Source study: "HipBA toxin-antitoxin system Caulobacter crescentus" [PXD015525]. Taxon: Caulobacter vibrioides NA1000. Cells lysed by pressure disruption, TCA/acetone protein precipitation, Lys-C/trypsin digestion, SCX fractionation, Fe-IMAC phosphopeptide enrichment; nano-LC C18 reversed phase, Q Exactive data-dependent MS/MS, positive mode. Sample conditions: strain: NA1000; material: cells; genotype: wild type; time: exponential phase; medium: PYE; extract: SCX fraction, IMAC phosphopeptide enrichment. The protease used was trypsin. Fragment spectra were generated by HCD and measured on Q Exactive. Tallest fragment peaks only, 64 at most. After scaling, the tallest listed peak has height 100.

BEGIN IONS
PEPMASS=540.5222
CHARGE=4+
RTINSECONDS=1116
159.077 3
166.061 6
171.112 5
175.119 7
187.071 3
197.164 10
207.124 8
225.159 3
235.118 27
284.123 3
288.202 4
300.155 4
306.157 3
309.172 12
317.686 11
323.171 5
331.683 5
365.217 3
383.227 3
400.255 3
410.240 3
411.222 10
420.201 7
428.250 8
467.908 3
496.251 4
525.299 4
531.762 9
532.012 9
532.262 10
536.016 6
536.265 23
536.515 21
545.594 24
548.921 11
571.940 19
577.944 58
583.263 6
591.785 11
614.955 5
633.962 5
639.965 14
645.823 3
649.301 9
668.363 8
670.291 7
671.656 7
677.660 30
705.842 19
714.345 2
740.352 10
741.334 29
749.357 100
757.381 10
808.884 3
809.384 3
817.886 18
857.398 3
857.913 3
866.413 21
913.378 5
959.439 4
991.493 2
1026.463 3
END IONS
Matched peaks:
mz,ion
159.08,internal AS
171.11,internal LG
175.12,y1
187.07,internal GE
207.12,internal PH-CO
225.16,b2-NH3
235.12,internal PH
284.12,internal GEP
300.16,internal LGE
306.16,y2
323.17,b6-NH3 2+
331.68,b6 2+
400.26,a4
410.24,b4-H2O
411.22,b4-NH3
420.20,y3
428.25,b4
525.30,b5
536.02,precursor-H2O 4+
536.27,precursor-NH3 4+
536.52,precursor-NH3 4+ M+1
545.59,y14 3+
577.94,y15 3+
583.26,y4
591.79,y10 2+
639.97,y17 3+
649.30,y11 2+
670.29,y5
677.66,y18 3+
705.84,y12 2+
740.35,y13-H2O 2+
741.33,y6
749.36,y13 2+
808.88,y14-H2O 2+
809.38,y14-H2O 2+ M+1
817.89,y14 2+
866.41,y15 2+
913.38,y8
959.44,y17 2+
1026.46,y9
Putative peptide: KLGEPHSIDRLGDASYNMR 0.99
Modifications: none; Elemental formula: C91H147N29O30S; Mass error: +0.4 ppm; Intensity explained: 77%; Bond coverage: 16 of 18; Species: Caulobacter vibrioides; Residues whose order the peaks leave open: G3-E4, G12-D13